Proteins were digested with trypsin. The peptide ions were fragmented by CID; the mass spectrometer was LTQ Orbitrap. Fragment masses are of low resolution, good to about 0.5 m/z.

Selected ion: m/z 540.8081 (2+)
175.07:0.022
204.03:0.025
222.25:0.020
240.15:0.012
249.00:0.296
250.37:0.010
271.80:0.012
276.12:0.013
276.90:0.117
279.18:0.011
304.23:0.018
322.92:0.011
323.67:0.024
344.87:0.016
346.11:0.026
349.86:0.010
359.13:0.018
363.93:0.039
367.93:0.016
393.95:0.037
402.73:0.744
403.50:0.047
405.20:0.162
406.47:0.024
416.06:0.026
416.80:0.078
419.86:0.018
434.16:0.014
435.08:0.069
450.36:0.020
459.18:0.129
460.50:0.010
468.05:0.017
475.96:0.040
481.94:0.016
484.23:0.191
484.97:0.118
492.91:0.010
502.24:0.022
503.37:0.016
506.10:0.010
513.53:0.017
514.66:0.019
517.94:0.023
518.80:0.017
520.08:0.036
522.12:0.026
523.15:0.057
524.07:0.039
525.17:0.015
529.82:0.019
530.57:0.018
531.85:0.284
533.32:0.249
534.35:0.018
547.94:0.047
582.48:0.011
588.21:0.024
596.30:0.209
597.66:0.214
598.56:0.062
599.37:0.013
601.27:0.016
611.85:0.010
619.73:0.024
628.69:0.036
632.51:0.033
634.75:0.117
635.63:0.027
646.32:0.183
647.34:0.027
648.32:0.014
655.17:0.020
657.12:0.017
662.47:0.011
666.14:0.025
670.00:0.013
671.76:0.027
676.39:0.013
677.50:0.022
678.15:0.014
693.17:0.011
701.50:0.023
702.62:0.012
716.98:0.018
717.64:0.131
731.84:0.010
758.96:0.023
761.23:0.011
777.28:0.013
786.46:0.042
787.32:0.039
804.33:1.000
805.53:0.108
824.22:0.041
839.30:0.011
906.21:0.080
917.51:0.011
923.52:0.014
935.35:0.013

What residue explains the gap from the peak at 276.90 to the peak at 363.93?
That is a gap of 87.03, so it matches serine (S) (residue mass 87.03).

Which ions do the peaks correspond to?
ion	m/z
y1	175.07
y3	405.20
y4	533.32
y5	646.32
y5(2+)	323.67
y7	804.33
y7(2+)	402.73
y8(2+)	459.18
b2	276.90
b3	363.93
b4	435.08
b8	906.21
y7-H2O	786.46
b3-H2O	346.11
a2	249.00
prec-H2O(2+)	531.85
y4 isotope	534.35
y5 isotope	647.34

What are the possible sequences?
{"YISALKTER": "99%"}

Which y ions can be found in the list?
y1, y3, y4, y5, y7 and y8.

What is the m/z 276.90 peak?
The peak at m/z 276.90 is assigned to b2, which represents the first 2 residues (YI), charge 1+.

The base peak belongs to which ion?
That peak, m/z 804.33, is y7: the last 7 residues (SALKTER), charge 1+.

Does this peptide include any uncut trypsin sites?
Yes, 1; the enzyme did not cut after K6.